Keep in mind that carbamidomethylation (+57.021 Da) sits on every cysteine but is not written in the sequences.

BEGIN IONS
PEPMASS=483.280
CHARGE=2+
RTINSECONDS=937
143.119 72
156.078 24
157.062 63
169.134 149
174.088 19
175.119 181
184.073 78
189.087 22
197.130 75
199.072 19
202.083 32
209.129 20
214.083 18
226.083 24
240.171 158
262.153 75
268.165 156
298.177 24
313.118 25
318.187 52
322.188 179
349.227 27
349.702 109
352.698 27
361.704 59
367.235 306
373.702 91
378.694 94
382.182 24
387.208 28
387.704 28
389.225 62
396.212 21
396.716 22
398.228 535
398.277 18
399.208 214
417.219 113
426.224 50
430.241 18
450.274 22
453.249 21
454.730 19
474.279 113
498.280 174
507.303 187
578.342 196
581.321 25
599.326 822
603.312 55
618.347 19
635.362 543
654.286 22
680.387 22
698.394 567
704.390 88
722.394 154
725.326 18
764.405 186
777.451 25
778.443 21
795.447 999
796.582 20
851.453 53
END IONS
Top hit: [Acetyl]-KPVTVHSR
Conf.: 98%
Modified residues: acetylation on the N-terminus; Matched intensity: 64%; Protein match: Large ribosomal subunit protein eL19 (RPL19, P84098); Location: 53-60
What each peak is: 143.119: a1 | 169.134: internal PV-CO | 175.119: y1 | 197.130: internal PV | 240.171: a2 | 262.153: y2 | 268.165: b2 | 298.177: internal PVT | 349.227: b3-H2O | 349.702: y6 2+ | 367.235: b3 | 382.182: y3-NH3 | 389.225: y7-H2O 2+ | 398.228: y7 2+ | 399.208: y3 | 450.274: b4-H2O | 474.279: precursor-H2O 2+ | 498.280: y4 | 581.321: y5-H2O | 599.326: y5 | 680.387: y6-H2O | 698.394: y6 | 795.447: y7

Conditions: The sample under study is from Homo sapiens. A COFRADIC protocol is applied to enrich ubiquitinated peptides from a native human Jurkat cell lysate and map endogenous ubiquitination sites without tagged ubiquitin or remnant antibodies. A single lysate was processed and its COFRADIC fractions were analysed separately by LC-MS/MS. Sample conditions: run type: fraction series; strain: Jurkat; material: cell lysate; extract: ubiquitinated peptides (COFRADIC enrichment); method: Q Exactive. The digesting enzyme was trypsin. Tandem mass spectra were obtained by HCD.